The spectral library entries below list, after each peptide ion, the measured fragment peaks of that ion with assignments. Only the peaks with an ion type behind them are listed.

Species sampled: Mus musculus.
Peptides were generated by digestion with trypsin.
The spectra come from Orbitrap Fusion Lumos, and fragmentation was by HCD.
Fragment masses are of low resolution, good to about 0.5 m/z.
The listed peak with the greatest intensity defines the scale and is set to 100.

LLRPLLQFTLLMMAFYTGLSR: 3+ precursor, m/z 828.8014
• (136.10 49) [imm(Y)]
• (174.99 41) [y_1]
• (227.18 23) [b_2]
• (244.22 21) [y_2-H2O]
• (262.08 27) [y_2]
• (417.99 31) [b_7++]
• (432.27 37) [y_4]
• (491.66 40) [b_8++]
• (533.47 48) [y_5]
• (542.14 61) [b_9++]
• (598.44 71) [b_10++]
• (655.11 68) [b_11++]
• (696.42 85) [y_6]
• (697.50 24) [y_6 13C]
• (706.46 35) [b_6]
• (720.46 45) [b_12++]
• (834.58 24) [b_7]
• (843.52 91) [y_7]
• (844.52 32) [y_7 13C]
• (914.50 78) [y_8]
• (915.42 24) [y_8 13C]
• (981.64 28) [b_8]
• (1045.60 100) [y_9]
• (1046.68 33) [y_9 13C]
• (1064.73 26) [b_9-H2O]
• (1082.76 39) [b_9]
• (1176.69 74) [y_10]
• (1177.64 36) [y_10 13C]
• (1195.84 47) [b_10]
• (1289.70 37) [y_11]
• (1308.87 28) [b_11]
• (1310.04 22) [b_11 13C]
Confidence: 0.99

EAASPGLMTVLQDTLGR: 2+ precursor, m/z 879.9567
• (173.13 19) [a_2]
• (175.11 24) [y_1]
• (201.09 40) [b_2]
• (254.14 26) [b_3-H2O]
• (272.11 36) [b_3]
• (327.22 17) [y_3-H2O]
• (341.17 37) [b_4-H2O]
• (359.23 16) [b_4]
• (446.27 28) [y_4]
• (451.22 18) [y_8++]
• (561.33 23) [y_5]
• (689.38 30) [y_6]
• (692.15 17) [y_13-H2O++]
• (700.88 44) [y_13++]
• (744.68 25) [y_14++]
• (802.52 72) [y_7]
• (803.63 46) [y_7 13C]
• (901.57 35) [y_8]
• (902.56 17) [y_8 13C]
• (1002.66 83) [y_9]
• (1003.61 51) [y_9 13C]
• (1133.67 83) [y_10]
• (1134.69 64) [y_10 13C]
• (1246.76 17) [y_11]
• (1303.79 30) [y_12]
• (1304.79 23) [y_12 13C]
• (1400.84 100) [y_13]
• (1401.85 100) [y_13 13C]
• (1541.88 17) [y_15-NH3]
Confidence: 0.99

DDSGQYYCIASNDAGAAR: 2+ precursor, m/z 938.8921
• (175.13 8) [y_1]
• (203.10 10) [a_2]
• (231.11 25) [b_2]
• (246.11 11) [y_2]
• (299.22 11) [y_3-H2O]
• (317.18 9) [y_3]
• (318.09 10) [b_3]
• (445.38 28) [y_5]
• (503.16 33) [b_5]
• (648.44 8) [b_6-H2O]
• (649.28 13) [b_6-NH3]
• (666.34 11) [b_6]
• (674.48 14) [y_7]
• (761.39 54) [y_8]
• (762.57 22) [y_8 13C]
• (832.43 91) [y_9]
• (833.43 27) [y_9 13C]
• (945.55 35) [y_10]
• (946.55 10) [y_10 13C]
• (1048.54 92) [y_11]
• (1049.57 43) [y_11 13C]
• (1211.56 100) [y_12]
• (1374.77 49) [y_13]
• (1375.79 20) [y_13 13C]
Confidence: 0.99

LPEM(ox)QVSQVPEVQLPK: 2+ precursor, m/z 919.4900
• (147.11 29) [y_1]
• (226.19 13) [y_2-H2O]
• (244.32 76) [y_2]
• (340.08 14) [b_3]
• (567.34 46) [y_5-NH3]
• (584.46 18) [y_5]
• (587.45 21) [a_5]
• (686.44 11) [a_6]
• (714.19 35) [b_6]
• (810.58 100) [y_7]
• (811.44 34) [y_7 13C]
• (909.58 15) [y_8]
• (929.35 13) [b_8]
• (1028.67 55) [b_9]
• (1029.54 28) [b_9 13C]
• (1037.72 13) [y_9]
• (1124.67 67) [y_10]
• (1223.70 21) [y_11]
• (1334.86 15) [y_12-NH3]
Confidence: 0.99

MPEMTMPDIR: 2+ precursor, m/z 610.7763
• (175.13 11) [y_1]
• (201.09 16) [a_2]
• (229.07 11) [b_2]
• (271.12 6) [y_2-NH3]
• (288.24 100) [y_2]
• (358.10 37) [b_3]
• (359.10 6) [b_3 13C]
• (461.33 3) [a_4]
• (483.30 5) [y_4-NH3]
• (489.24 6) [b_4]
• (500.30 28) [y_4]
• (501.36 6) [y_4 13C]
• (536.44 10) [y_9-H2O++]
• (545.29 36) [y_9++]
• (562.24 4) [a_5]
• (572.23 8) [b_5-H2O]
• (590.28 11) [b_5]
• (601.79 5) [precursor-H2O++]
• (631.36 17) [y_5]
• (632.35 4) [y_5 13C]
• (721.36 5) [b_6]
• (732.40 43) [y_6]
• (733.42 13) [y_6 13C]
• (863.45 48) [y_7]
• (864.44 18) [y_7 13C]
• (974.48 5) [y_8-H2O]
• (992.50 45) [y_8]
• (993.50 21) [y_8 13C]
• (1089.57 29) [y_9]
• (1090.56 16) [y_9 13C]
Confidence: 0.99